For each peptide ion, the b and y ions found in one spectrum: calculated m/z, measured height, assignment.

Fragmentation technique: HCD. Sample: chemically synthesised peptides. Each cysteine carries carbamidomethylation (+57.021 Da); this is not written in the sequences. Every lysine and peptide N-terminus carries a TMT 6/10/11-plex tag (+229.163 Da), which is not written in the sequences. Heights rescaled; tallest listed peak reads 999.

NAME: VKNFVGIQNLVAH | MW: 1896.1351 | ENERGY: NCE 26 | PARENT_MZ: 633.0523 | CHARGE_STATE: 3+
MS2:
1) 156.077 (859) "y1"
2) 227.114 (639) "y2"
3) 326.182 (100) "y3"
4) 474.308 (60) "b4^2"
5) 523.842 (140) "b5^2"
6) 552.352 (110) "b6^2"
7) 608.895 (170) "b7^2"
8) 672.924 (220) "b8^2"
9) 729.945 (779) "b9^2"
10) 784.959 (30) "y12^2"
11) 786.487 (999) "b10^2"
12) 836.022 (869) "b11^2"
13) 851.473 (130) "y8"
14) 871.540 (869) "b12^2"
15) 950.542 (50) "y9"
END

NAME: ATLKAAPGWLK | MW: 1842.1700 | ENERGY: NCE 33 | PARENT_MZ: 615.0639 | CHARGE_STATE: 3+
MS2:
1) 376.276 (100) "y1"
2) 415.260 (100) "y5^2"
3) 472.321 (300) "b5^2"
4) 507.839 (999) "b6^2"
5) 829.513 (500) "y5"
END

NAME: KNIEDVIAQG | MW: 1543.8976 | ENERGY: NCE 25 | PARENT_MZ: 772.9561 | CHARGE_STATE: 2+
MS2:
1) 204.098 (100) "y2"
2) 275.135 (100) "y3"
3) 388.219 (30) "y4"
4) 487.287 (10) "y5"
5) 529.816 (390) "b5^2"
6) 579.350 (509) "b6^2"
7) 587.428 (10) "b1"
8) 635.892 (969) "b7^2"
9) 671.411 (999) "b8^2"
10) 735.440 (859) "b9^2"
11) 943.598 (20) "b4"
12) 1058.625 (40) "b5"
13) 1157.693 (70) "b6"
14) 1270.777 (110) "b7"
15) 1341.814 (90) "b8"
END

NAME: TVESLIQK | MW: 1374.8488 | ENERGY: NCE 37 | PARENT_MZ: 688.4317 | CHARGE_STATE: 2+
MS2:
1) 331.218 (699) "b1"
2) 376.276 (999) "y1"
3) 430.286 (340) "b2"
4) 504.334 (579) "y2"
5) 559.329 (380) "b3"
6) 617.418 (400) "y3"
7) 646.361 (380) "b4"
8) 730.502 (120) "y4"
9) 759.445 (440) "b5"
10) 817.534 (260) "y5"
11) 872.529 (180) "b6"
12) 946.577 (140) "y6"
13) 1000.588 (120) "b7"
END